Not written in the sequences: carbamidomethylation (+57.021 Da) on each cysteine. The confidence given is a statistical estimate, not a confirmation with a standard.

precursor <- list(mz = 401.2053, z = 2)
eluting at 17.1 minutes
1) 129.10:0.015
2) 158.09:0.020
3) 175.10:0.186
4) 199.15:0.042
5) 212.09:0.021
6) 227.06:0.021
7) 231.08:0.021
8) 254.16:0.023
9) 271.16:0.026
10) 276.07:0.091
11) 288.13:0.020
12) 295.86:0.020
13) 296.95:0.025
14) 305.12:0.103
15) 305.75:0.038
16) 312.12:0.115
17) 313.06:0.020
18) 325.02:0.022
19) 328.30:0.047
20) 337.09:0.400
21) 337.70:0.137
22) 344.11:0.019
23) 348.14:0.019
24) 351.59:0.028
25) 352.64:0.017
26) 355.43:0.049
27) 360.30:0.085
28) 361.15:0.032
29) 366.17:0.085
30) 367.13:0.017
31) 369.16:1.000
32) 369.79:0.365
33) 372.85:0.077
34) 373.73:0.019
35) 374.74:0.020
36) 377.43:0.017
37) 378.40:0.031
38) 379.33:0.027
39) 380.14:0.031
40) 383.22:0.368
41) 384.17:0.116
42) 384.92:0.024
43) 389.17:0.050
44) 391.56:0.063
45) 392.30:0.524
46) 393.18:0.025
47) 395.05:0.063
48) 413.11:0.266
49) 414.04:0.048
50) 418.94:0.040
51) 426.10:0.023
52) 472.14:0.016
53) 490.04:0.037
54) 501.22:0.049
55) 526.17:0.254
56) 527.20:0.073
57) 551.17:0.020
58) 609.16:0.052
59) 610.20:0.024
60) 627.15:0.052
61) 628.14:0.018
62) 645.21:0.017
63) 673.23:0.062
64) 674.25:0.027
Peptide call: GAM(ox)LTHR
Confidence: 99%
Could also be: none in contention
PTMs: oxidation on M3
Molecular formula: C32H56N12O10S
Mass error: -0.3 ppm
Share of listed intensity explained: 40%
Cleavages seen: 5 of 6
Order not fixed by the main ion series: G1-A2
Peaks accounted for:
175.10,y1
312.12,y2
413.11,y3
526.17,y4
673.23,y5
337.09,y5(2+)
276.07,b3
389.17,b4
490.04,b5
627.15,b6
609.16,b6-H2O
392.30,prec-H2O(2+)
414.04,y3 M+1
527.20,y4 M+1
610.20,b6-H2O M+1
628.14,b6 M+1
674.25,y5 M+1

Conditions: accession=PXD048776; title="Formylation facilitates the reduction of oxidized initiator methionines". The sample was prepared from Escherichia coli. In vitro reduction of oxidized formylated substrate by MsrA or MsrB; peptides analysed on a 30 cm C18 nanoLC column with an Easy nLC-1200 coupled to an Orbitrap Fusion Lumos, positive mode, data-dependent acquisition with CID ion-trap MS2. Sample details: method: C18 nanoLC, Orbitrap Fusion Lumos, positive mode, DDA CID. For digestion, trypsin was used. Fragmentation | CID. Fragments were measured at unit resolution, so match them within 0.5 m/z.